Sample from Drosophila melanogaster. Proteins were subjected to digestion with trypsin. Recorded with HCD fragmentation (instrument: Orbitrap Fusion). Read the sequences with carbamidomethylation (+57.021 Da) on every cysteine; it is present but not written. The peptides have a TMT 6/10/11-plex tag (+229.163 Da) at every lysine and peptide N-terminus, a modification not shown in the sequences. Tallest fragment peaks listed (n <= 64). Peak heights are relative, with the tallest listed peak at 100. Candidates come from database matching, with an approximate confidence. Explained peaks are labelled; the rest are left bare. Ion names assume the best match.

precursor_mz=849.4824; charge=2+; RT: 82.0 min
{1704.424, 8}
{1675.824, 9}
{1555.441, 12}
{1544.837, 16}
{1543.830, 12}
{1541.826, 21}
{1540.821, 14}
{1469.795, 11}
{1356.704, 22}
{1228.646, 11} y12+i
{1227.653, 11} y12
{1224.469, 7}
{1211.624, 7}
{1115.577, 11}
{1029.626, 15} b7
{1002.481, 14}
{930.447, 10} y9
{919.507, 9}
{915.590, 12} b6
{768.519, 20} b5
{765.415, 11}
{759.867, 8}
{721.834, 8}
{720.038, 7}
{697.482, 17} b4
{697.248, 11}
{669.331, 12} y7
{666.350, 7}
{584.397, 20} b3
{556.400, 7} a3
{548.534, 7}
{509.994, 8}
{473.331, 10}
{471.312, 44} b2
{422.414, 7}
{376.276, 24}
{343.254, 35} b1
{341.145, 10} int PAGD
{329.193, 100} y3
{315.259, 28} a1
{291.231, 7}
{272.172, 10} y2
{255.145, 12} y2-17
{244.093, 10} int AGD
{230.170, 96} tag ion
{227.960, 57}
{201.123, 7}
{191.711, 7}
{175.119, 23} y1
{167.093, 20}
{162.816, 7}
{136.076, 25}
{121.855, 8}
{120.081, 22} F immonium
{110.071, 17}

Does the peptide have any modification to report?
Modifications to report: none.

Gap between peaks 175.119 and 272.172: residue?
For a gap of 97.053, the match is proline (P), with residue mass 97.053.

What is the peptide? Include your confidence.
IQLLAFNPAGDGPR (confidence 99%)

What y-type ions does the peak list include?
y1, y2, y3, y7, y9 and y12.